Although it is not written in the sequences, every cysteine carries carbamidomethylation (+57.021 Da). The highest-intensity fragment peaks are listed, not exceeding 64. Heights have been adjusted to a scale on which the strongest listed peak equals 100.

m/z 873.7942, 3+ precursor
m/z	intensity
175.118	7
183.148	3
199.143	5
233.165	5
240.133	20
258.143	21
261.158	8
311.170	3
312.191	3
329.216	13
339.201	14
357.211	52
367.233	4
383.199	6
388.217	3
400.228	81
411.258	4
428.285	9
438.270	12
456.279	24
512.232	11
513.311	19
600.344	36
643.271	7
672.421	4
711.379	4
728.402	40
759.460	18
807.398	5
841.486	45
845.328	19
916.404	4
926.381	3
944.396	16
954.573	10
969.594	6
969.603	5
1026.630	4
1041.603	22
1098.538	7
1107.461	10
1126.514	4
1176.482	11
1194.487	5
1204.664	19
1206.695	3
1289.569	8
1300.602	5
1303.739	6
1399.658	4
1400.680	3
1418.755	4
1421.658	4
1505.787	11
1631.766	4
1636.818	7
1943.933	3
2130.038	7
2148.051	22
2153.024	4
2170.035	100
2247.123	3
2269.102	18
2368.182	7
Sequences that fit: {"ASVVVPEE(+14.02)K(+14.02)M(+15.99)SDVYSILQSIPQR": 0.30, "ASVVVPE(+14.02)EK(+14.02)M(+15.99)SDVYSILQSIPQR": 0.30, "ASVVVP(+15.99)E(+14.02)E(+14.02)KMSDVYSILQSIPQR": 0.25, "ASVVVPE(+14.02)E(+14.02)KM(+15.99)SDVYSILQSIPQR": 0.05}
Positional isomers that this scan does not fully resolve.
Source protein: Exostosin-2 (EXT2, Q93063)
Location: 361-383
Precursor neutral mass: 2618.361 Da
Labelled peaks, taking the likeliest candidate: y1 (175.12), int(VV) (199.14), b3-18 (240.13), b3 (258.14), a4 (329.22), b4-18 (339.20), b4 (357.21), y3-17 (383.20), y3 (400.23), a5 (428.29), b5-18 (438.27), b5 (456.28), y4 (513.31), y5 (600.34), y6-17 (711.38), y6 (728.40), y7 (841.49), y8 (954.57), y9 (1041.60), y10 (1204.66), y11 (1303.74), y12 (1418.76), y13 (1505.79)

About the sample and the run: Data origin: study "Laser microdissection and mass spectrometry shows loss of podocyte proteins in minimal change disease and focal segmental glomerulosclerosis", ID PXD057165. Origin (species): Homo sapiens. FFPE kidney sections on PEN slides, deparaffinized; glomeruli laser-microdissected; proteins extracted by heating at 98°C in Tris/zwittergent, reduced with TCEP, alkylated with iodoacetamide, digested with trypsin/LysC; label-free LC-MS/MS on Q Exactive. Sample conditions: material: kidney glomeruli (laser-microdissected, FFPE biopsy); clinical group: membranous nephropathy. Proteolysis was carried out with trypsin. Source instrument: Q Exactive.